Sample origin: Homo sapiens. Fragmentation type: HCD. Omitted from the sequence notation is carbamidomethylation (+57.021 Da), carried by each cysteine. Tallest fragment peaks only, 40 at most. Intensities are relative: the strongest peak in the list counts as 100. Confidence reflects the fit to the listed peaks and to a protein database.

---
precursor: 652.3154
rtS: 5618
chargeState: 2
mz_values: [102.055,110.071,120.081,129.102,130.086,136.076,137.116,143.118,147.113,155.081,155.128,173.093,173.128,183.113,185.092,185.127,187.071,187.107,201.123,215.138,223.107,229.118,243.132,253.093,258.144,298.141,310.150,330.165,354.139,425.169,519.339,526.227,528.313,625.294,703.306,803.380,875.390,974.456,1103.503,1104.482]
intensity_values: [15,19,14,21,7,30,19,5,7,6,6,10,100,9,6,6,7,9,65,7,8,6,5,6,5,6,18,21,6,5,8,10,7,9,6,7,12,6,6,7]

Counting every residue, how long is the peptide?
Length: 12 residues.

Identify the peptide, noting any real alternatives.
SLEVSYVTDHGP (firm, 99%)

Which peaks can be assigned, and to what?
imm E: 102.055
imm H: 110.071
imm Y: 136.076
y2-H2O: 155.081
y2: 173.093
a2: 173.128
b2-H2O: 183.113
internal-VS: 187.107
b2: 201.123
internal-LE-CO: 215.138
internal-EV: 229.118
internal-LE: 243.132
internal-DH: 253.093
y3: 310.150
b3: 330.165
internal-TDH: 354.139
y5: 526.227
y6: 625.294
y8: 875.390
y9: 974.456
y10: 1103.503

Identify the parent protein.
Immunoglobulin delta heavy chain (P0DOX3), residues 500 to 511.

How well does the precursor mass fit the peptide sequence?
Since the calculated m/z is 652.3119, the error works out to +5.4 ppm.